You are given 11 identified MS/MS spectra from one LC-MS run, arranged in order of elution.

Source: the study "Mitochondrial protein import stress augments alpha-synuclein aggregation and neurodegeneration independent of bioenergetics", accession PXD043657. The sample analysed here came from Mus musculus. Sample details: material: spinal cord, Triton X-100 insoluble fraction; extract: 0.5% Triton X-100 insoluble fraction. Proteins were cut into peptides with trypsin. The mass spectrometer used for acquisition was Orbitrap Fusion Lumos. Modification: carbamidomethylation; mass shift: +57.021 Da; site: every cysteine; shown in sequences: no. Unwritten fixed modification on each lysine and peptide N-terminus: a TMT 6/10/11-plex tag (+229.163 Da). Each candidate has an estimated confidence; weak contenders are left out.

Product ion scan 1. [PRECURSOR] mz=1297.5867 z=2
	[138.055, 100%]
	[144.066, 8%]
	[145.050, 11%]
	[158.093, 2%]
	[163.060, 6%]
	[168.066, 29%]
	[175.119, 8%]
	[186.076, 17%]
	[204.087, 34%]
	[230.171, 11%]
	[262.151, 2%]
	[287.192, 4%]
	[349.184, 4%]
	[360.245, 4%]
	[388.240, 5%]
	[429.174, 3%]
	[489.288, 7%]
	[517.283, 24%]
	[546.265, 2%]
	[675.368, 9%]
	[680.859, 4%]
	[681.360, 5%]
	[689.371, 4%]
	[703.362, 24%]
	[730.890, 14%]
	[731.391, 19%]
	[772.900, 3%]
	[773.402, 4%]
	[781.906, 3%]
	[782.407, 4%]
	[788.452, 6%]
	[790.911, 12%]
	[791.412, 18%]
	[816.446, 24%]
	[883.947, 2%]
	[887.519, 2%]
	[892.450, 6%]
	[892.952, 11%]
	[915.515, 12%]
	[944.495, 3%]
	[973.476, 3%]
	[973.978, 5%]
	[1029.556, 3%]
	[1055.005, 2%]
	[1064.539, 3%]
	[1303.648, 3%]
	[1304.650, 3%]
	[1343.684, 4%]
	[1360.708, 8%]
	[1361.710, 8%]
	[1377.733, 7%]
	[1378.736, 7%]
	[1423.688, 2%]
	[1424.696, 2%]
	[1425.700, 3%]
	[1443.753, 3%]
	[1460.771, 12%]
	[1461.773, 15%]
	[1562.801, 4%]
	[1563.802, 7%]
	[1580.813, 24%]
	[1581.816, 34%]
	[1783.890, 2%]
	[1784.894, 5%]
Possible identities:
* GTEWLVN[Glycan:HexNAc2Hex5]SSR (prob. 0.90)
Peaks accounted for:
- ox HexNAc fragment, 138.055
- ox HexNAc fragment, 144.066
- y1-NH3, 158.093
- ox HexNAc-2H2O, 168.066
- y1, 175.119
- ox HexNAc-H2O, 186.076
- ox HexNAc, 204.087
- whole tag, 230.171
- y2, 262.151
- b1, 287.192
- y3, 349.184
- a2, 360.245
- b2, 388.240
- a3, 489.288
- b3, 517.283
- a4, 675.368
- Y0++, 689.371
- b4, 703.362
- a5, 788.452
- Y1++, 790.911
- Y1++ 13C, 791.412
- b5, 816.446
- a6, 887.519
- Y2++, 892.450
- Y2++ 13C, 892.952
- b6, 915.515
- y8-NH3, 973.476
- b7, 1029.556
- Y0, 1377.733
- Y0 13C, 1378.736
- Y1, 1580.813
- Y1 13C, 1581.816
- Y2, 1783.890
- Y2 13C, 1784.894

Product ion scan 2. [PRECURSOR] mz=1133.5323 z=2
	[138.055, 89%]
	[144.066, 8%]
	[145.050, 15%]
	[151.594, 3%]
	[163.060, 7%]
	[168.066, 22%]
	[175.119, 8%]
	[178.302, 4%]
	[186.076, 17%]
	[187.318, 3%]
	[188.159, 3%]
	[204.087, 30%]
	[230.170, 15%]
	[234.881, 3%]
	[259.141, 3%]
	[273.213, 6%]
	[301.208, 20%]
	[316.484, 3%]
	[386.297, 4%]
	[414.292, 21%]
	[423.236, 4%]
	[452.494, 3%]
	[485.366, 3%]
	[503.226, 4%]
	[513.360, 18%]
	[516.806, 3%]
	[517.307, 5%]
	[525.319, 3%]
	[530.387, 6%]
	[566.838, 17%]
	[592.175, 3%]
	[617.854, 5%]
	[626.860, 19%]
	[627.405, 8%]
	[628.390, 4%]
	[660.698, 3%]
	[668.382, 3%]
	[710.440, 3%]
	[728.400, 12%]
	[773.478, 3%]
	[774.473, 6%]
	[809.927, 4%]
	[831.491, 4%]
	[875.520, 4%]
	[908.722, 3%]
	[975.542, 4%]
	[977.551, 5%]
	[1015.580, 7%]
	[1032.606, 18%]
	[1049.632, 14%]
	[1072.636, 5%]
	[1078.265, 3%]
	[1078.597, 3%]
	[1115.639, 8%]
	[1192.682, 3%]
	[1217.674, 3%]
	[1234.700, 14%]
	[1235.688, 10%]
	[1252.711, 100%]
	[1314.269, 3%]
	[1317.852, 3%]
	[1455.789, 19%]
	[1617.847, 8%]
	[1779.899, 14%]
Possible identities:
* ALVN[Glycan:HexNAc2Hex5]FTR (prob. 0.90)
Peaks accounted for:
- ox HexNAc fragment, 138.055
- ox HexNAc fragment, 144.066
- ox HexNAc-2H2O, 168.066
- y1, 175.119
- ox HexNAc-H2O, 186.076
- ox HexNAc, 204.087
- whole tag, 230.170
- y2-NH3, 259.141
- a1, 273.213
- b1, 301.208
- a2, 386.297
- b2, 414.292
- y3, 423.236
- a3, 485.366
- b3, 513.360
- Y0++, 525.319
- Y1++, 626.860
- b4, 627.405
- Y2++, 728.400
- b5, 774.473
- b6, 875.520
- Y0, 1049.632
- Y1, 1252.711
- Y2, 1455.789
- Y3, 1617.847
- Y4, 1779.899

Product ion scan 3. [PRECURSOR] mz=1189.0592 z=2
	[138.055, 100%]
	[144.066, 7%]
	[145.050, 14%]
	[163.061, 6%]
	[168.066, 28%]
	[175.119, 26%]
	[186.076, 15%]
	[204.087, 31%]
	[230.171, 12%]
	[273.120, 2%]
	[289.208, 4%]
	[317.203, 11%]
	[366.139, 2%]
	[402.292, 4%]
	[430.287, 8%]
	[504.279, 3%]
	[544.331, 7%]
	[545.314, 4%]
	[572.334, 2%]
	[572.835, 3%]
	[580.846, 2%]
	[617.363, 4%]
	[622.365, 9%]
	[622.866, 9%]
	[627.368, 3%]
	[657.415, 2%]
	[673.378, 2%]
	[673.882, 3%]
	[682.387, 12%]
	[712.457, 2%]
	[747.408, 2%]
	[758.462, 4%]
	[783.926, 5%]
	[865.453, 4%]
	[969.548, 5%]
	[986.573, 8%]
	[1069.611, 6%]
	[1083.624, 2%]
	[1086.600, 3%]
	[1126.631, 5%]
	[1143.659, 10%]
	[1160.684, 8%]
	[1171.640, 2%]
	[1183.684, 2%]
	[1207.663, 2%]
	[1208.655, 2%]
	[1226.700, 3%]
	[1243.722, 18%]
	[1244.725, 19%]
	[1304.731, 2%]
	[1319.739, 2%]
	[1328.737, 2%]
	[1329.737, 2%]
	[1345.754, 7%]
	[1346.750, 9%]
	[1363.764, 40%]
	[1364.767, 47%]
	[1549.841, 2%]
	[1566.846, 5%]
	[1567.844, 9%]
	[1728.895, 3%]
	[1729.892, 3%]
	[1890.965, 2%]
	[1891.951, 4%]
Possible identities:
* SIN[Glycan:HexNAc2Hex5]LTLDR (prob. 0.90)
Peaks accounted for:
- ox HexNAc fragment, 138.055
- ox HexNAc fragment, 144.066
- ox HexNAc-2H2O, 168.066
- y1, 175.119
- ox HexNAc-H2O, 186.076
- ox HexNAc, 204.087
- whole tag, 230.171
- y2-NH3, 273.120
- a1, 289.208
- b1, 317.203
- ox HexHexNAc, 366.139
- a2, 402.292
- b2, 430.287
- y4, 504.279
- b3, 544.331
- Y0++, 580.846
- y5, 617.363
- b4, 657.415
- Y1++, 682.387
- b5, 758.462
- Y2++, 783.926
- b7-NH3, 969.548
- b7, 986.573
- Y0, 1160.684
- Y1, 1363.764
- Y1 13C, 1364.767
- Y2, 1566.846
- Y3, 1728.895
- Y3 13C, 1729.892
- Y4, 1890.965

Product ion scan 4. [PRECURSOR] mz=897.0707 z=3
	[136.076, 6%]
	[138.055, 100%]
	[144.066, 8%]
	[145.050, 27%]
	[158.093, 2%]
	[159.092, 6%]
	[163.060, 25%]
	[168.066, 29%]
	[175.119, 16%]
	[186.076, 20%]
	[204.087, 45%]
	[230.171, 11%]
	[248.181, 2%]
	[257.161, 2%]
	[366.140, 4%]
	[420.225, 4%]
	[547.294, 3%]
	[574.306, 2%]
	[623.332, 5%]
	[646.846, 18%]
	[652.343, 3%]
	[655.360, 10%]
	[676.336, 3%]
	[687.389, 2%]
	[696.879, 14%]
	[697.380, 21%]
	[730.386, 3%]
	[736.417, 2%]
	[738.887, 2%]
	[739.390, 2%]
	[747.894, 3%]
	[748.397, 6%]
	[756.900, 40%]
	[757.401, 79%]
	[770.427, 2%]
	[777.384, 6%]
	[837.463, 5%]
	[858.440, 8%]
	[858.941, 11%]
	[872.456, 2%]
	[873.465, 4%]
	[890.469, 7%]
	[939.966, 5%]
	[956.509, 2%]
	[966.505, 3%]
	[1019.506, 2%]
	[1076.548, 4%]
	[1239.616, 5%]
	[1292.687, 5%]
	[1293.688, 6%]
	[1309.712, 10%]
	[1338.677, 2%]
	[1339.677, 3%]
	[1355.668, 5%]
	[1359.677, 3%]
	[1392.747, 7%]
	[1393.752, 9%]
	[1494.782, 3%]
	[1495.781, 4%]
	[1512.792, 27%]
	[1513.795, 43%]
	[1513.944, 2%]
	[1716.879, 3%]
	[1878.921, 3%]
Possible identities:
* N[Glycan:HexNAc2Hex6]ETIWYVR with an M+1 precursor (prob. 0.90)
Peaks accounted for:
- immonium Y, 136.076
- ox HexNAc fragment, 138.055
- ox HexNAc fragment, 144.066
- y1-NH3, 158.093
- immonium W, 159.092
- ox HexNAc-2H2O, 168.066
- y1, 175.119
- ox HexNAc-H2O, 186.076
- ox HexNAc, 204.087
- whole tag, 230.171
- y2-NH3, 257.161
- ox HexHexNAc, 366.140
- y3-NH3, 420.225
- b3, 574.306
- y4, 623.332
- Y0++, 655.360
- b4, 687.389
- y5, 736.417
- Y1++, 756.900
- Y1++ 13C, 757.401
- y6, 837.463
- Y2++, 858.440
- Y2++ 13C, 858.941
- b5, 873.465
- y7, 966.505
- b6-NH3, 1019.506
- Y0, 1309.712
- Y1, 1512.792
- Y1 13C, 1513.795

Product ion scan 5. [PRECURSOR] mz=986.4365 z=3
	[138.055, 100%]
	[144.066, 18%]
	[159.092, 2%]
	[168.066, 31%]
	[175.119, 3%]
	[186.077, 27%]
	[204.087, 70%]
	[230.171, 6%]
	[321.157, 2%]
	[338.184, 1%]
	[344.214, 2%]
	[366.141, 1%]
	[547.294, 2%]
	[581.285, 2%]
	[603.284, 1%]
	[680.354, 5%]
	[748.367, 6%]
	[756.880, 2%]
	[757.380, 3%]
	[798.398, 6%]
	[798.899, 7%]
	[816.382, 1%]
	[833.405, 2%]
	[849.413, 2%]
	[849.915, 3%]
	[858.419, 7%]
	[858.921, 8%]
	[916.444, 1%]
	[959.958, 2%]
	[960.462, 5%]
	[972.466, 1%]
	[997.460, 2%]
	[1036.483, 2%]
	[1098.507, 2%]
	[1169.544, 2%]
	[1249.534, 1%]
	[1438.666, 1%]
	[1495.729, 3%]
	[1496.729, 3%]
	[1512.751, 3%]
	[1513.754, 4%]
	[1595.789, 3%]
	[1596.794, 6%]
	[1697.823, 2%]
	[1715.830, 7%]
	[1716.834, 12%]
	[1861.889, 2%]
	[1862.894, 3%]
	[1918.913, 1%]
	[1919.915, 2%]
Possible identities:
* N[Glycan:HexNAc4Hex3Fuc1]ATGMEVGWYR (prob. 0.90)
Peaks accounted for:
- ox HexNAc fragment, 138.055
- ox HexNAc fragment, 144.066
- immonium W, 159.092
- ox HexNAc-2H2O, 168.066
- y1, 175.119
- ox HexNAc-H2O, 186.077
- ox HexNAc, 204.087
- whole tag, 230.171
- y2-NH3, 321.157
- y2, 338.184
- b1, 344.214
- ox HexHexNAc, 366.141
- y4, 581.285
- y5, 680.354
- Y0++, 756.880
- Y0++ 13C, 757.380
- b6-NH3, 816.382
- b6, 833.405
- Y1++, 858.419
- Y1++ 13C, 858.921
- Y2++, 959.958
- Y2++ 13C, 960.462
- b8-NH3, 972.466
- y8, 997.460
- y9, 1098.507
- y10, 1169.544
- Y0, 1512.751
- Y0 13C, 1513.754
- Y1, 1715.830
- Y1 13C, 1716.834
- Y1+Fuc, 1861.889
- Y1+Fuc 13C, 1862.894
- Y2, 1918.913
- Y2 13C, 1919.915

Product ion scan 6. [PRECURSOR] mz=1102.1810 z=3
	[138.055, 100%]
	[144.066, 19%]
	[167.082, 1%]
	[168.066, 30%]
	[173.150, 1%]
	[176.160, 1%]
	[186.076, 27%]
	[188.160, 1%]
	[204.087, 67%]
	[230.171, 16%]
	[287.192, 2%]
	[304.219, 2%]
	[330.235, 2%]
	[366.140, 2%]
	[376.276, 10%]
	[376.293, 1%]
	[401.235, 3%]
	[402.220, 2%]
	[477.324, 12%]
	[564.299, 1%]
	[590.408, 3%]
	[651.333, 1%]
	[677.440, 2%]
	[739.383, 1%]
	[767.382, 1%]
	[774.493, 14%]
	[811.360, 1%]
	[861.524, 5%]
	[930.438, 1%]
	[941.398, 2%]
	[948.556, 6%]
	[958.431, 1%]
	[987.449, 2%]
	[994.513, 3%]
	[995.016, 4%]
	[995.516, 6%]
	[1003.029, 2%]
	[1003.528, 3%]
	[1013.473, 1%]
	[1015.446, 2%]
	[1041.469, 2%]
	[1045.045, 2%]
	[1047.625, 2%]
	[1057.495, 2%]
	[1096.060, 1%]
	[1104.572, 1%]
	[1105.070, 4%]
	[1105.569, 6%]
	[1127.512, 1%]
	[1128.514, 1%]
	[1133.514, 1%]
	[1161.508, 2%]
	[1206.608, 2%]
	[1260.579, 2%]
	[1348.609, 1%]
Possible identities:
* GN[Glycan:HexNAc4Hex3]YSCFVSSPSITK with an M+1 precursor (prob. 0.90)
Peaks accounted for:
- ox HexNAc fragment, 138.055
- ox HexNAc fragment, 144.066
- ox HexNAc-2H2O, 168.066
- ox HexNAc-H2O, 186.076
- ox HexNAc, 204.087
- whole tag, 230.171
- b1, 287.192
- ox HexHexNAc, 366.140
- y1, 376.276
- b2, 401.235
- y2, 477.324
- b3, 564.299
- y3, 590.408
- b4, 651.333
- y4, 677.440
- y5, 774.493
- b5, 811.360
- y6, 861.524
- a6, 930.438
- b6-NH3, 941.398
- y7, 948.556
- b6, 958.431
- Y0++, 1003.029
- Y0++ 13C, 1003.528
- y8, 1047.625
- b7, 1057.495
- Y1++, 1104.572
- Y1++ 13C, 1105.070
- Y1++ 13C2, 1105.569
- b8-NH3, 1127.512
- b8-NH3 13C, 1128.514

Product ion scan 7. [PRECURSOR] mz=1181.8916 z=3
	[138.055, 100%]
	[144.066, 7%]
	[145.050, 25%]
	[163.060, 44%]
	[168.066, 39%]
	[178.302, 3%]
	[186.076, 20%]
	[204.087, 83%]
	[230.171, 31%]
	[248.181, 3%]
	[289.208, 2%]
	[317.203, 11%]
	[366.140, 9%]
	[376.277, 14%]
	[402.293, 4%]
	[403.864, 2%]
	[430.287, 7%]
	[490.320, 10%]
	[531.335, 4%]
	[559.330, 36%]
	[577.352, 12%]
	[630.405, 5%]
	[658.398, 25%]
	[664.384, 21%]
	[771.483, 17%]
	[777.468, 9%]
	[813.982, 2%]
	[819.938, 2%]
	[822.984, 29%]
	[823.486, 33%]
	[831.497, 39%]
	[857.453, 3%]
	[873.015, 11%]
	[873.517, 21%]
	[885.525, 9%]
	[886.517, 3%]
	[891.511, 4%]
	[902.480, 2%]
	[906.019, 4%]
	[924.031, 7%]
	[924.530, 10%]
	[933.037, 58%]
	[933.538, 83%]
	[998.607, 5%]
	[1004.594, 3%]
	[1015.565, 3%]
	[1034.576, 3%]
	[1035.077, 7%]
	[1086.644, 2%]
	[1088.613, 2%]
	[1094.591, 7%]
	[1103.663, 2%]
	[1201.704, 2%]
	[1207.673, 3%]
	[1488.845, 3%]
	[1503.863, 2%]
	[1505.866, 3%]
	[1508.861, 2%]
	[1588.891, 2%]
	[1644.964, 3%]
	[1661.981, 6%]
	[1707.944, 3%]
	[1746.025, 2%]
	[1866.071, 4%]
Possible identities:
* SLEVLNLSSNK with an N-glycan of about 1882 Da, composition not settled (prob. 0.90)
Peaks accounted for:
- ox HexNAc fragment, 138.055
- ox HexNAc fragment, 144.066
- ox HexNAc-2H2O, 168.066
- ox HexNAc-H2O, 186.076
- ox HexNAc, 204.087
- whole tag, 230.171
- a1, 289.208
- b1, 317.203
- ox HexHexNAc, 366.140
- y1, 376.277
- a2, 402.293
- b2, 430.287
- y2, 490.320
- a3, 531.335
- b3, 559.330
- y3, 577.352
- a4, 630.405
- b4, 658.398
- y4, 664.384
- b5, 771.483
- y5, 777.468
- Y0++, 831.497
- b6, 885.525
- y6, 891.511
- Y1++, 933.037
- Y1++ 13C, 933.538
- b7, 998.607
- y7, 1004.594
- Y2++, 1034.576
- Y2++ 13C, 1035.077
- y8-NH3, 1086.644
- y8, 1103.663
- Y0, 1661.981

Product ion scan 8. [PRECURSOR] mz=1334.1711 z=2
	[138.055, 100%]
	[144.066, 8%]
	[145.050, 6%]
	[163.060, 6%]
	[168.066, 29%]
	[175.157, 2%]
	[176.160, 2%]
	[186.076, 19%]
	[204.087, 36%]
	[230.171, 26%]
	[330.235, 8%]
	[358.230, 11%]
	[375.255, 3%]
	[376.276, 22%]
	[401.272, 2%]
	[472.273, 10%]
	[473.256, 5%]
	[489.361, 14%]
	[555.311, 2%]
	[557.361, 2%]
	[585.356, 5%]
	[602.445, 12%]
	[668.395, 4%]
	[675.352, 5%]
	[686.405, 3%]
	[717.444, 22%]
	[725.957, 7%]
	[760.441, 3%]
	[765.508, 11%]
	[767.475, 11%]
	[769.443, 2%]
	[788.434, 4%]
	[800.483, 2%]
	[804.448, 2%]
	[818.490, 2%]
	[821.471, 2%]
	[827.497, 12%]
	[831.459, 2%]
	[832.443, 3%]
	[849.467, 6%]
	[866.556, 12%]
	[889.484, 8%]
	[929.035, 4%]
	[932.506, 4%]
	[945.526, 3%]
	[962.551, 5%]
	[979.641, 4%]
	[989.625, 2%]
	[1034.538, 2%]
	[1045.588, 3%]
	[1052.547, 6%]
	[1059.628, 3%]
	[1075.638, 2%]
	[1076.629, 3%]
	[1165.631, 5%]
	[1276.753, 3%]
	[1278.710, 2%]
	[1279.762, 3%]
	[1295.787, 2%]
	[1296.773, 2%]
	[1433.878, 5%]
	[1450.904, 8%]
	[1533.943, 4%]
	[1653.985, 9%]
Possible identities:
* QN[Glycan:HexNAc2Hex5]ITYLLK (prob. 0.90)
Peaks accounted for:
- ox HexNAc fragment, 138.055
- ox HexNAc fragment, 144.066
- ox HexNAc-2H2O, 168.066
- ox HexNAc-H2O, 186.076
- ox HexNAc, 204.087
- whole tag, 230.171
- a1, 330.235
- b1, 358.230
- y1, 376.276
- b2, 472.273
- y2, 489.361
- a3, 557.361
- b3, 585.356
- y3, 602.445
- b4-H2O, 668.395
- b4, 686.405
- Y0++, 725.957
- y4, 765.508
- a5, 821.471
- Y1++, 827.497
- b5-H2O, 831.459
- b5-NH3, 832.443
- b5, 849.467
- y5, 866.556
- Y2++, 929.035
- b6-NH3, 945.526
- b6, 962.551
- y6, 979.641
- b7, 1075.638
- Y0, 1450.904
- Y1, 1653.985

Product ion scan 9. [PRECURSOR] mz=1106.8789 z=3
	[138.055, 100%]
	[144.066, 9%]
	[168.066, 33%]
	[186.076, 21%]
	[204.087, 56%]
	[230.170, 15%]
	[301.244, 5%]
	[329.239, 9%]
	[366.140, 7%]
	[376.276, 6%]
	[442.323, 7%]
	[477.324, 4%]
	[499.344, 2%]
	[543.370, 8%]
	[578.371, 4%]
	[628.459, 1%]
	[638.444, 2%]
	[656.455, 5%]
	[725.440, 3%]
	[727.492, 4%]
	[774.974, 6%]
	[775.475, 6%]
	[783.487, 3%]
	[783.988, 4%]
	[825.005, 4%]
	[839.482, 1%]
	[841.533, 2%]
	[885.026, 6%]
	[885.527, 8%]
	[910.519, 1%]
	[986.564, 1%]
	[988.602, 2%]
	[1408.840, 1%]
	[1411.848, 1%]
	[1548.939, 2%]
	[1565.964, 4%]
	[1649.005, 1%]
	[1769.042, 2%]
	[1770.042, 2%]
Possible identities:
* VLTLANFTTK, glycosylated (about 1753 Da of glycan, composition uncertain) (prob. 0.90)
Peaks accounted for:
- ox HexNAc fragment, 138.055
- ox HexNAc fragment, 144.066
- ox HexNAc-2H2O, 168.066
- ox HexNAc-H2O, 186.076
- ox HexNAc, 204.087
- whole tag, 230.170
- a1, 301.244
- b1, 329.239
- ox HexHexNAc, 366.140
- y1, 376.276
- b2, 442.323
- y2, 477.324
- b3, 543.370
- y3, 578.371
- a4, 628.459
- b4-H2O, 638.444
- b4, 656.455
- y4, 725.440
- b5, 727.492
- Y0++, 783.487
- Y0++ 13C, 783.988
- y5, 839.482
- b6, 841.533
- Y1++, 885.026
- Y1++ 13C, 885.527
- y6, 910.519
- Y2++, 986.564
- b7, 988.602
- Y0, 1565.964
- Y1, 1769.042
- Y1 13C, 1770.042

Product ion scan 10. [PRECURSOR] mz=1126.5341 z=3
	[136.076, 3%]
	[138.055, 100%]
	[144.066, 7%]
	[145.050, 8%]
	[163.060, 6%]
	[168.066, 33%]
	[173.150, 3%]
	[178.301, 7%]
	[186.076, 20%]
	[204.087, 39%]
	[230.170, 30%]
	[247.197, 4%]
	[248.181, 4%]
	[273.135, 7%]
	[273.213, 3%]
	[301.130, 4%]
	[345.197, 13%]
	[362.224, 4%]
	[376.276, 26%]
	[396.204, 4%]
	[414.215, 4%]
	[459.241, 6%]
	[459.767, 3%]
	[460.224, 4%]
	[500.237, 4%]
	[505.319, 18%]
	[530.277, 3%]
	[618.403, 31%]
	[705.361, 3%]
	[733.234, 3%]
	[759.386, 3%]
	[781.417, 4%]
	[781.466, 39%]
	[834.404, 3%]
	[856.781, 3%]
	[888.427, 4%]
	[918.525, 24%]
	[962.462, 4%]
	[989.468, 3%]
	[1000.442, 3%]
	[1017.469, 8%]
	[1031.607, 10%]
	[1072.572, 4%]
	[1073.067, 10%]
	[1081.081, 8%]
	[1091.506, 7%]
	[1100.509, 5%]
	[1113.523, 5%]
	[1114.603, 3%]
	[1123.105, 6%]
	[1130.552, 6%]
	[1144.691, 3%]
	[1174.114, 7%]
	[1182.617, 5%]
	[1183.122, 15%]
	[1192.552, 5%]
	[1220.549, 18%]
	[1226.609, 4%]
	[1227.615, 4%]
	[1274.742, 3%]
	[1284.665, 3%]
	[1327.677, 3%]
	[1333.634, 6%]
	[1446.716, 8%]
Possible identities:
* DN[Glycan:HexNAc2Hex5]ATQEEILHYLEK (prob. 0.90)
Peaks accounted for:
- immonium Y, 136.076
- ox HexNAc fragment, 138.055
- ox HexNAc fragment, 144.066
- ox HexNAc-2H2O, 168.066
- ox HexNAc-H2O, 186.076
- ox HexNAc, 204.087
- whole tag, 230.170
- internal-HY-CO, 273.135
- internal-HY, 301.130
- b1, 345.197
- y1, 376.276
- internal-LHY, 414.215
- b2, 459.241
- y5++, 459.767
- internal-QEEI, 500.237
- y2, 505.319
- b3, 530.277
- y3, 618.403
- b5, 759.386
- y4, 781.466
- b6, 888.427
- y5, 918.525
- a7, 989.468
- b7-NH3, 1000.442
- b7, 1017.469
- y6, 1031.607
- Y0++, 1081.081
- b8-NH3, 1113.523
- b8, 1130.552
- y7, 1144.691
- Y1++, 1182.617
- b9-NH3, 1226.609
- b9-NH3 13C, 1227.615

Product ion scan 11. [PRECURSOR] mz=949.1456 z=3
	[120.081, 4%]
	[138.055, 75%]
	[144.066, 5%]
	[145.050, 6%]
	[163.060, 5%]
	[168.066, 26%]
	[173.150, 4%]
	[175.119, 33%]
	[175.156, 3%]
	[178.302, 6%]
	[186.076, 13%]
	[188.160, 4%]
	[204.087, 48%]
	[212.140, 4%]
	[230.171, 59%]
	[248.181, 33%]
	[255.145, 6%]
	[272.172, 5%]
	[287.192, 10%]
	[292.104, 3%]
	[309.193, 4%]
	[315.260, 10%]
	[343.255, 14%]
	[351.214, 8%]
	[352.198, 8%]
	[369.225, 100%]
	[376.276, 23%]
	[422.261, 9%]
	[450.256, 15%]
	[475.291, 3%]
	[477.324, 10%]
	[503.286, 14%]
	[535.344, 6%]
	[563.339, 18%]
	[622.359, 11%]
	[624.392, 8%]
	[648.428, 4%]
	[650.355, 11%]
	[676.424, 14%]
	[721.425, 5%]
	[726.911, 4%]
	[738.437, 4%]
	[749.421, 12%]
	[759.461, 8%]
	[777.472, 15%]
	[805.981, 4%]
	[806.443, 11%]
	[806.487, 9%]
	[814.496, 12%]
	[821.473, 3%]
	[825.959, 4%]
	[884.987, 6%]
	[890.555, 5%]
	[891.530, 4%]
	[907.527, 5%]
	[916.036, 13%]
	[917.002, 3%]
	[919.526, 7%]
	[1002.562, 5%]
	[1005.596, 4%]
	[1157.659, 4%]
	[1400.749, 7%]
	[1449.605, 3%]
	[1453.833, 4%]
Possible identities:
* GYLLTLN[Glycan:HexNAc2Hex5]FTK with an M+1 precursor (prob. 0.90)
Peaks accounted for:
- immonium F, 120.081
- ox HexNAc fragment, 138.055
- ox HexNAc fragment, 144.066
- ox HexNAc-2H2O, 168.066
- ox HexNAc-H2O, 186.076
- ox HexNAc, 204.087
- whole tag, 230.171
- b1, 287.192
- y1, 376.276
- a2, 422.261
- b2, 450.256
- y2, 477.324
- a3, 535.344
- b3, 563.339
- y3, 624.392
- a4, 648.428
- b4, 676.424
- y4, 738.437
- b5-H2O, 759.461
- b5, 777.472
- Y0++, 814.496
- b6, 890.555
- Y1++, 916.036